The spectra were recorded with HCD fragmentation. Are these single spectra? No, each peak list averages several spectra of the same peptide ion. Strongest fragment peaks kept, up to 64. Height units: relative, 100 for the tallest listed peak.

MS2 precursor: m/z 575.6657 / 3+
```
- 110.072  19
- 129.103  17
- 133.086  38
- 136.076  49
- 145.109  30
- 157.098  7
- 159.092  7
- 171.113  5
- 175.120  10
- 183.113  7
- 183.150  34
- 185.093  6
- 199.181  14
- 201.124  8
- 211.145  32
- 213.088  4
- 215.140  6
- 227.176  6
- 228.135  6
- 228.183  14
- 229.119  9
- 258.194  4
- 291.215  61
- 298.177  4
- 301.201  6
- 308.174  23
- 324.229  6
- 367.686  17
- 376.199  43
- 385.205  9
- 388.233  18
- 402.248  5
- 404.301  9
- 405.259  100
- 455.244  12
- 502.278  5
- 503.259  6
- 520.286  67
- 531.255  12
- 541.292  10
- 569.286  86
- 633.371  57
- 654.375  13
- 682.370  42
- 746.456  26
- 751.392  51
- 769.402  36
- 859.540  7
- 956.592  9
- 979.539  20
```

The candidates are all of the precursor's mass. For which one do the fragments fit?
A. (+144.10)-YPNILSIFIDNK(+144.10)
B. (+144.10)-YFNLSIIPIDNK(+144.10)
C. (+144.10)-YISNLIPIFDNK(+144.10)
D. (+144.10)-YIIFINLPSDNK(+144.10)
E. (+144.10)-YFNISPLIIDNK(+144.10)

Best fit: E
Compare the matched b and y ions: 5 for A, 10 for B, 4 for C, 4 for D and 13 for E.

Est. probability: 0.99
Identified fragments:
291.215  y1
405.259  y2
520.286  y3
633.371  y4
746.456  y5
859.540  y6
956.592  y7
308.174  b1
455.244  b2
569.286  b3
682.370  b4
769.402  b5
979.539  b7
388.233  y2-NH3
502.278  y3-H2O
503.259  y3-NH3
751.392  b5-H2O
541.292  a3
654.375  a4
157.098  SP-CO internal
183.113  IS-H2O internal
183.150  PL-CO internal
185.093  SP internal
199.181  LI-CO internal
201.124  IS internal
211.145  PL internal
227.176  LI internal
228.135  NI internal
229.119  ID internal
298.177  ISP internal
324.229  PLI internal
136.076  immonium Y
145.109  cleaved tag